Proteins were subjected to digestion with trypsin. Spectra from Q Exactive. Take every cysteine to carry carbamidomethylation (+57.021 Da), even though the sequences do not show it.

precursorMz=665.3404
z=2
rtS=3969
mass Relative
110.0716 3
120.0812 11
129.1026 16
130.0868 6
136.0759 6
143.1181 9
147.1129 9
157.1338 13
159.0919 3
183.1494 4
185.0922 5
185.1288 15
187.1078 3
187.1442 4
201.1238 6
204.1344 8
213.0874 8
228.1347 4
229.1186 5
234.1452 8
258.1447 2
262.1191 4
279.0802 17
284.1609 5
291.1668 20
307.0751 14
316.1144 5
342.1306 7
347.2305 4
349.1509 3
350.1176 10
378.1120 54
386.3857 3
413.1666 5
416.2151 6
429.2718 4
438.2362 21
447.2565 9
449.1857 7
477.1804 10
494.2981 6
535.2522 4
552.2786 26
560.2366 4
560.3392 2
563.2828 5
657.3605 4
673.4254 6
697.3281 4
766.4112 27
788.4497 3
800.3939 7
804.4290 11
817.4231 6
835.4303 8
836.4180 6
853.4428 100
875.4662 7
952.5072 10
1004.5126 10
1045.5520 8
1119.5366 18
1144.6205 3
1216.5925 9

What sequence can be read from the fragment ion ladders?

The neutral mass calculated from the precursor m/z 665.3404 and charge 2+ is 1328.666 Da.

y ladder, starting at 19.018 for water plus a proton, read from the C-terminus:
y1 147.1129: +128.0951 = K
y2 234.1452: +87.0323 = S
y3 347.2305: +113.0853 = L/I
y4 494.2981: +147.0676 = F
y5 657.3605: +163.0624 = Y
y6 804.4290: +147.0685 = F
y7 875.4662: +71.0372 = A
y8 1004.5126: +129.0464 = E
y9 1119.5366: +115.0240 = D
y10 1216.5925: +97.0559 = P
Last y -> MH+ (whole peptide): 113.08 = L/I

We match the spectrum to LPDEAFYFLSK, calculated mass 1328.665 Da. The mass differences alone cannot distinguish L from I.

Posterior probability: 99%
Peak assignments: 438.24 -> y7 2+; 1119.54 -> y9; 129.10 -> y1-H2O; 804.43 -> y6; 120.08 -> imm(F); 1004.51 -> y8; 147.11 -> y1; 1216.59 -> y10; 234.15 -> y2; 875.47 -> y7; 342.13 -> internal-PDE; 494.30 -> y4; 136.08 -> imm(Y); 130.09 -> y1-NH3; 316.11 -> internal-DEA; 413.17 -> internal-PDEA; 657.36 -> y5; 560.24 -> internal-PDEAF; 347.23 -> y3; 183.15 -> a2